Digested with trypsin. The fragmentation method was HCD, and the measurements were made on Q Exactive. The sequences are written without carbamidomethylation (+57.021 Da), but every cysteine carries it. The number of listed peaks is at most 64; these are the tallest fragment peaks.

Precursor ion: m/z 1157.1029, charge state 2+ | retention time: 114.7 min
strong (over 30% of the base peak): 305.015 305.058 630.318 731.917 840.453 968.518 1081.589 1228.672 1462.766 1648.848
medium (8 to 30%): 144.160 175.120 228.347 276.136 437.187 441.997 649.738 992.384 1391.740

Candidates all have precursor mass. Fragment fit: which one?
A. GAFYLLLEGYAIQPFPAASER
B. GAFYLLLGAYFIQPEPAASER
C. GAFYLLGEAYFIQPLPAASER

GAFYLLGEAYFIQPLPAASER, candidate C.

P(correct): 99%
Fragment ions:
175.120 → y1
630.318 → y6
840.453 → y8
968.518 → y9
1081.589 → y10
1228.672 → y11
1391.740 → y12
1462.766 → y13
1648.848 → y15
276.136 → b3